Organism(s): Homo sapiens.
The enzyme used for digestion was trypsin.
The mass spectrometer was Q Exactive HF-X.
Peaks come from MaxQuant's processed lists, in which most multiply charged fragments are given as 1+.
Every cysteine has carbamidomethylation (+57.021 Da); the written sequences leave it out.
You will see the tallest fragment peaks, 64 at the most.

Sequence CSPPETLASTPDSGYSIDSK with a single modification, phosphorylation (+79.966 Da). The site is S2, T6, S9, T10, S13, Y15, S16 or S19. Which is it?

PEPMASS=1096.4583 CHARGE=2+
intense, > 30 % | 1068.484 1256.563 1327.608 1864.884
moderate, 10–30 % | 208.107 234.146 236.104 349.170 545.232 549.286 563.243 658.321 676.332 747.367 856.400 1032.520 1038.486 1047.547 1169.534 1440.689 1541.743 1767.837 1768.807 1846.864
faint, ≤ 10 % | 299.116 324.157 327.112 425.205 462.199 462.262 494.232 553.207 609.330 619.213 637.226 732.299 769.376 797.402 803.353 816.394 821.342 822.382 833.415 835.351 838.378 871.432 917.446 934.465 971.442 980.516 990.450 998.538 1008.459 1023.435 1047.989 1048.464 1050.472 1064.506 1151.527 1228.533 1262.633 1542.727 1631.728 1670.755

S2 is the site: CS[+79.9663]PPETLASTPDSGYSIDSK. Localization to S2 is in line with y15 at 1541.743, y17 at 1767.837 and y18 at 1864.884; localization to T6 is not. Evidence: y12 at 1256.563, y13 at 1327.608 and y18 at 1864.884. Fits S2. Does not fit S9. Take y12 at 1256.563, y13 at 1327.608 and y18 at 1864.884: this evidence fits S2 and not T10.

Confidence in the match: 99%
Peak identities:
234.146	y2
324.157	int(PPE)
327.112	b3-98
349.170	y3
425.205	int(PPET)
462.262	y4
549.286	y5
553.207	b5-98
609.330	int(PPETLA)
769.376	y7
838.378	b8-98
856.400	y8
971.442	y9
1050.472	y10-18
1068.484	y10
1151.527	y11-18
1169.534	y11
1256.563	y12
1327.608	y13
1440.689	y14
1541.743	y15
1670.755	y16
1767.837	y17
1846.864	y18-18
1864.884	y18